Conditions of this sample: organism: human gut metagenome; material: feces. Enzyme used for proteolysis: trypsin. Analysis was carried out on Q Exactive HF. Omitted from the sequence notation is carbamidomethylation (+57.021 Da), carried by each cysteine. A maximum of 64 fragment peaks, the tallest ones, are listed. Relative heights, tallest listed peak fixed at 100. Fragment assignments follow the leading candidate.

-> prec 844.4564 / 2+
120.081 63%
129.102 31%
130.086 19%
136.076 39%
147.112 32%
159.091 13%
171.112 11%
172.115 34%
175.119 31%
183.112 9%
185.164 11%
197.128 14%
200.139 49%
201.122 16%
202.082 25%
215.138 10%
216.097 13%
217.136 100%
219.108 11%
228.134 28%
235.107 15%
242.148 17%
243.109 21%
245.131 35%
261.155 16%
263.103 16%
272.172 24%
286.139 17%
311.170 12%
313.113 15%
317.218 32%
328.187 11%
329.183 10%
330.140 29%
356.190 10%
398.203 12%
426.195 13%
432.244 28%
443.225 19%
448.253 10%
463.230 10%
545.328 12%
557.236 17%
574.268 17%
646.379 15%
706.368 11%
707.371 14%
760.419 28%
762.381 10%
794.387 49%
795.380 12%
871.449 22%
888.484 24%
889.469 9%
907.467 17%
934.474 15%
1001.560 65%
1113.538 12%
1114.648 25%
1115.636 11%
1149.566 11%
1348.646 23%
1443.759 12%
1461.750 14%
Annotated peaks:
ion	m/z
y1 +K	147.112
y3 +GL	317.218
y4 +D	432.244
y5 +I	545.328
y6 +T	646.379
y7 +N	760.419
y8 +Q	888.484
y9 +L	1001.560
y10 +I	1114.648
b2 +MI	245.131
b5 +SNQ	574.268
y1-18	129.102
y1-17	130.086
y8-17	871.449
b5-17	557.236
a2	217.136
internal-IDG	286.139
internal-NTI-18	311.170
internal-NTI	329.183
internal-SNQ	330.140
internal-NQI	356.190
internal-ISNQ	443.225
Top hit: MISNQILQNTIDGLK
Confidence: almost certain, 99%
Mods: none
Formula: C72H126N20O24S
Monoisotopic mass: 1686.8975 Da
Observed mass: 1686.898 Da